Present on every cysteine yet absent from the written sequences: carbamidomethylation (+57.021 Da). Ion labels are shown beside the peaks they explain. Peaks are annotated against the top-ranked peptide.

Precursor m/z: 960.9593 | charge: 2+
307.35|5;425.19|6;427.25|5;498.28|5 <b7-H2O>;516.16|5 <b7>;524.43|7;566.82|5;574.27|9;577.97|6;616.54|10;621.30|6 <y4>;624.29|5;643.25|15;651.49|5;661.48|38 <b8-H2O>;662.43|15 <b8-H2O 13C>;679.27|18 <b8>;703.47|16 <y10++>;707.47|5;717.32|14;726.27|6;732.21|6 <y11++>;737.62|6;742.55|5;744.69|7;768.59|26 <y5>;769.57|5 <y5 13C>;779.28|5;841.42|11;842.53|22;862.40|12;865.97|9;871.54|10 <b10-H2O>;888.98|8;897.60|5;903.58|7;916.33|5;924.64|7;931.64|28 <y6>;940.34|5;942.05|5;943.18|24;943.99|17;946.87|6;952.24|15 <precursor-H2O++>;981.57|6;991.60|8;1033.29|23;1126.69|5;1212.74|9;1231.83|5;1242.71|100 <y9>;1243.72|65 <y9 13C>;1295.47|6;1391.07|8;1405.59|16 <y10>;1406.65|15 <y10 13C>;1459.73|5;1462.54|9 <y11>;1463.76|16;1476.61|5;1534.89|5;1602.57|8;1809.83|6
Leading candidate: TGAAASGYPITYFW[Dioxidation]DIR (less likely)

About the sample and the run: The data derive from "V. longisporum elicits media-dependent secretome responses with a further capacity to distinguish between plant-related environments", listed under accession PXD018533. Species of origin: Verticillium longisporum. Sample details: strain: Vl43; material: culture supernatant (exoproteome); medium: simulated xylem medium; time: 4 days in test medium after 4 days pre-culture. The peptides result from digestion with trypsin. Recorded with CID fragmentation (instrument: LTQ Orbitrap Velos). Expect fragment mass errors of up to 0.5 m/z.